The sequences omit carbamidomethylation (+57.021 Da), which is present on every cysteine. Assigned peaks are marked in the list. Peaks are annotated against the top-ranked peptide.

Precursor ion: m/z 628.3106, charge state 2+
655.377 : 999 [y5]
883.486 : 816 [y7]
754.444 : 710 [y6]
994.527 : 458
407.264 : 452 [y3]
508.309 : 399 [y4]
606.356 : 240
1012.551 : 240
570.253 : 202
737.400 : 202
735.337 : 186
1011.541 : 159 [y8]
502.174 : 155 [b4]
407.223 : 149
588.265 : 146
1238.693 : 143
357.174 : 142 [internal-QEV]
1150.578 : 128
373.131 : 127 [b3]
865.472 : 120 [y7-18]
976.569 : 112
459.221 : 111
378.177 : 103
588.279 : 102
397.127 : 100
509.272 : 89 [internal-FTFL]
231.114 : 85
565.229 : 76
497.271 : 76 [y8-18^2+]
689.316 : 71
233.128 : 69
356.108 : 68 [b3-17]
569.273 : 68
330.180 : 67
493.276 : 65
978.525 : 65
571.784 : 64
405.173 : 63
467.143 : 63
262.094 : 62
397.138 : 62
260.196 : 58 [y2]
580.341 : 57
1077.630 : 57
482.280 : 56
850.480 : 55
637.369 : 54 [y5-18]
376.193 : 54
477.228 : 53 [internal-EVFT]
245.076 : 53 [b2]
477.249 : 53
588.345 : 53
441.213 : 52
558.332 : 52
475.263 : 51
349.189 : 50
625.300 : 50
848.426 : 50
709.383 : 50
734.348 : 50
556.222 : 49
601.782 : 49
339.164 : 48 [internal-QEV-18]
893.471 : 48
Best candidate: DEQEVFTFLK (confident)
Modifications: none; Formula: C58H86N12O19; Theoretical neutral mass: 1254.6132 Da; Precursor error: -5.2 ppm; Matched intensity: 51%; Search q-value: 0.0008; Protein: Glutathione peroxidase (gpx3, A0A8C9X717); Position in protein: 56-65; Observed mass: 1254.607 Da

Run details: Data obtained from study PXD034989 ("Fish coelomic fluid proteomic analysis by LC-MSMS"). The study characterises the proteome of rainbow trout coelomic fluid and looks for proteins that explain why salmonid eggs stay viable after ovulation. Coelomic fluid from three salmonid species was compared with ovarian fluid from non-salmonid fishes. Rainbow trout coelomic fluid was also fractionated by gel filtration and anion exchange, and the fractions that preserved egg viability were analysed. The peptides come from proteins digested with trypsin. Instrument: timsTOF Pro.